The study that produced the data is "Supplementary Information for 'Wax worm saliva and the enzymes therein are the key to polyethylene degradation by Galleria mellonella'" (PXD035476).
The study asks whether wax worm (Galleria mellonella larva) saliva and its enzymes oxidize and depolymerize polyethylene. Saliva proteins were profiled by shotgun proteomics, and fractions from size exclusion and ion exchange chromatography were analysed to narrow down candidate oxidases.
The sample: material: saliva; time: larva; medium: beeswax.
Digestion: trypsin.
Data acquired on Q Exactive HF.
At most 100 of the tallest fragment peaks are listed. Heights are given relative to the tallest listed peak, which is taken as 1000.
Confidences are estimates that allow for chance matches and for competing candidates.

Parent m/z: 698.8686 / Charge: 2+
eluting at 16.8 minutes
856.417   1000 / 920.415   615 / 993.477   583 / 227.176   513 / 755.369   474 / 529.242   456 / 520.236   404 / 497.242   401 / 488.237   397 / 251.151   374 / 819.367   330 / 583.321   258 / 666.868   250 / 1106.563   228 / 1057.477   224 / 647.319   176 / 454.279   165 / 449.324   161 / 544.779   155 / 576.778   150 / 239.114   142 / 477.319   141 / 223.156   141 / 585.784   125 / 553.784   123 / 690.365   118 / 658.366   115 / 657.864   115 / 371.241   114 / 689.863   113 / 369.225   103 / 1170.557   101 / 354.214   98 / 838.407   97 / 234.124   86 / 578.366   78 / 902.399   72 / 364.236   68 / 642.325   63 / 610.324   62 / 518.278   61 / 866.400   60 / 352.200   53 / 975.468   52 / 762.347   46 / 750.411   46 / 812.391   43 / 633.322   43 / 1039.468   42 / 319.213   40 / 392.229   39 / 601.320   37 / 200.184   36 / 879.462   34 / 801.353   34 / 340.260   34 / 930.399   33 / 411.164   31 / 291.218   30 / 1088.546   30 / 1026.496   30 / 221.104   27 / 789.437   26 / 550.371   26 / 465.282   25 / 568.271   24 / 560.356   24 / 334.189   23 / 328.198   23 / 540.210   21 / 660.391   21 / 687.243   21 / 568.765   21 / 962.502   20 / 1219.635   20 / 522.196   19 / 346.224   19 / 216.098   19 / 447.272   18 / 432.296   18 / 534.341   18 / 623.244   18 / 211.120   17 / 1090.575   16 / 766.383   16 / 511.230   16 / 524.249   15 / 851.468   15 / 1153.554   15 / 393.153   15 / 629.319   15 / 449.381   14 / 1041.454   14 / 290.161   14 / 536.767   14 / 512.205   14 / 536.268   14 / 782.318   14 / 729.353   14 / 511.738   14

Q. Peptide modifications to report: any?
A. Yes, the peptide bears oxidation on M9.

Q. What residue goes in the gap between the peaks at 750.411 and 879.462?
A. The gap amounts to 129.051; the matching residue is glutamate (E) at residue mass 129.043.

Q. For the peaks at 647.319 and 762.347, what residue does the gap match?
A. Subtraction gives 115.028, which matches the residue mass of aspartate (D) (115.027).

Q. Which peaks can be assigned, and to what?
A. 227.176 b2, 334.189 LHT-H2O internal, 340.260 b3, 352.200 LHT internal, 354.214 y3-NH3, 364.236 LLH internal, 371.241 y3, 411.164 HTGD internal, 449.324 a4, 454.279 y4-CH4SO, 465.282 LLHT internal, 477.319 b4, 497.242 y9-CH4SO 2+, 518.278 y4, 520.236 y9-H2O 2+, 529.242 y9 2+, 550.371 a5, 553.784 y10-CH4SO 2+, 560.356 b5-H2O, 576.778 y10-H2O 2+, 578.366 b5, 583.321 y5-CH4SO, 585.784 y10 2+, 610.324 y11-CH4SO 2+, 633.322 y11-H2O 2+, 642.325 y11 2+, 647.319 y5, 666.868 precursor-CH4SO 2+, 689.863 precursor-H2O 2+, 690.365 precursor-H2O 2+ 13C, 750.411 b7, 755.369 y7-CH4SO, 762.347 y6, 801.353 y7-H2O, 819.367 y7, 851.468 a8, 856.417 y8-CH4SO, 879.462 b8, 902.399 y8-H2O, 920.415 y8, 962.502 b9-CH4SO, 993.477 y9-CH4SO, 1026.496 b9, 1039.468 y9-H2O, 1057.477 y9, 1106.563 y10-CH4SO, 1170.557 y10

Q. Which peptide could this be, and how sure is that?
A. ILLHTGDEM[Oxidation]PVR
Match probability: 0.99

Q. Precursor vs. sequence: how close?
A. Theory gives m/z 698.8663; the error is then +3.3 ppm.

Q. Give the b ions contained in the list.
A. b2, b3, b4, b5, b7, b8 and b9.

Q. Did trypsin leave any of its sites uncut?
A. Missed sites: 0.

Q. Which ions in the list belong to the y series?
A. y3, y4, y5, y6, y7, y8, y9, y10 and y11.